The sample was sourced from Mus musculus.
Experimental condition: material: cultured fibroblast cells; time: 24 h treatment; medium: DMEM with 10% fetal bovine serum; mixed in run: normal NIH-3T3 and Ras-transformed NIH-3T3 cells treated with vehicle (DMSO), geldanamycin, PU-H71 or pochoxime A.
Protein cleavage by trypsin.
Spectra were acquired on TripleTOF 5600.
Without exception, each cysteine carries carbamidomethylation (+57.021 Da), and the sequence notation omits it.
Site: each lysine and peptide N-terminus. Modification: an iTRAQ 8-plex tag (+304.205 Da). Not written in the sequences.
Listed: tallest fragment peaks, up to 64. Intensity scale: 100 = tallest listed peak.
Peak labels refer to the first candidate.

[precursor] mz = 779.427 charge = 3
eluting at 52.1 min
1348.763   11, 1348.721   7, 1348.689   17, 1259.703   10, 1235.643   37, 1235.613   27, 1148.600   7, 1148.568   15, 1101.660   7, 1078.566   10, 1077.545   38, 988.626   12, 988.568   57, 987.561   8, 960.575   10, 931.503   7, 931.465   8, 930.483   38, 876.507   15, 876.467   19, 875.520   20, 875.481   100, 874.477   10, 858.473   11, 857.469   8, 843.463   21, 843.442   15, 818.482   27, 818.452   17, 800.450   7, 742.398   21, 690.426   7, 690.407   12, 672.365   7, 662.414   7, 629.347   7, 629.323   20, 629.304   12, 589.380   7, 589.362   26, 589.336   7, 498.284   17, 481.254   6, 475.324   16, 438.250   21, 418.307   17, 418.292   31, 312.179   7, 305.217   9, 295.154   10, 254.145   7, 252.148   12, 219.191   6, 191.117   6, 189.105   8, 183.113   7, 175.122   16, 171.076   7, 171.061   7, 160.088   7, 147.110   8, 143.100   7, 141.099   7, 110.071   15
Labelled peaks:
175.122	y1
312.179	y2
498.284	y4
629.323	y5
742.398	y6
843.442	y7
930.483	y8
1077.545	y9
1148.600	y10
1235.613	y11
1348.689	y12
874.477	y16^2
931.465	y17^2
418.292	b1
475.324	b2
589.362	b3
690.407	b4
818.482	b5
875.481	b6
988.568	b7
1101.660	b8
1259.703	b10
295.154	y2-17
481.254	y4-17
800.450	b5-18
857.469	b6-18
858.473	b6-17
662.414	a4
960.575	a7
110.071	immonium H
Peptide: LGNTQGIISAFSTIMSVHR (99%)
Modifications: only the fixed ones | Formula: C95[13C]7H170N29[15N]O30S | Calculated monoisotopic mass: 2335.2625 Da | Species: Mus musculus | Residues the ladder does not order: S16-V17